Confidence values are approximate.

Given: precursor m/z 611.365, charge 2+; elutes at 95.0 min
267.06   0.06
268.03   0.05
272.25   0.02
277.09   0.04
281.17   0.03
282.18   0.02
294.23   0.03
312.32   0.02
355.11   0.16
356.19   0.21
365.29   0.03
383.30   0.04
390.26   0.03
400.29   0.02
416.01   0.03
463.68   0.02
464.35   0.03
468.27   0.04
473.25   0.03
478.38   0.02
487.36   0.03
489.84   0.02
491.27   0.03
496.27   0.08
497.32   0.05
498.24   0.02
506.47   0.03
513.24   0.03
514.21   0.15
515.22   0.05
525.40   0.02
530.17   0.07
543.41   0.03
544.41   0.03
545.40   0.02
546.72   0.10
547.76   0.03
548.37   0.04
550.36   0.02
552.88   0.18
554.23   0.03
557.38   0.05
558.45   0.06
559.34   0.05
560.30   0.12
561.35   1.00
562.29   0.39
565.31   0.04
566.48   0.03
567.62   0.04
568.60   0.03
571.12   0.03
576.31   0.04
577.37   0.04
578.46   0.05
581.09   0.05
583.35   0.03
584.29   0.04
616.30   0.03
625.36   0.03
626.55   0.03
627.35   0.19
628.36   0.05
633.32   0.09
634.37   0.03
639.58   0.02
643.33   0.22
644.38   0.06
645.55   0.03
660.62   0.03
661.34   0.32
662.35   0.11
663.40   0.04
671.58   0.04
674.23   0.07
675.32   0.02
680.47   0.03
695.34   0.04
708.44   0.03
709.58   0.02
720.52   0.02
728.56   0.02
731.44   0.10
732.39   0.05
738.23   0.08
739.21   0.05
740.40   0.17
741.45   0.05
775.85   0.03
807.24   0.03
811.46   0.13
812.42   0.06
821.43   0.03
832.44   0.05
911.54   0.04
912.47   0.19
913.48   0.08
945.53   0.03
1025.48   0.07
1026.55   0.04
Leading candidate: VPLTALLNQSR(+10.01) - 99%
Calculated mass: 1220.7116 Da; Share of listed intensity explained: 19%; Backbone bonds with an ion: 5 of 10; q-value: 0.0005; From protein: TRIO and F-actin-binding protein (TRIOBP, Q9H2D6); Residues: 2044-2054; Protein's organism: Homo sapiens; Order not fixed by the main ion series: V1-L3, N8-R11
Fragment assignments: 464.35 -> b5-H2O; 514.21 -> y4; 515.22 -> y4 isotope; 552.88 -> y10-H2O^2; 627.35 -> y5; 628.36 -> y5 isotope; 708.44 -> b7; 740.40 -> y6; 741.45 -> y6 isotope; 811.46 -> y7; 812.42 -> y7 isotope; 912.47 -> y8; 913.48 -> y8 isotope

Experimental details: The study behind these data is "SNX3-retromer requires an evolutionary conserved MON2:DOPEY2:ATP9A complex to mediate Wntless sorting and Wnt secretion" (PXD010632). Sampled organism(s): Homo sapiens. Enzymatic digestion was performed using trypsin. Which instrument and fragmentation? LTQ Orbitrap Velos and CID. Fragment tolerance: 0.5 m/z.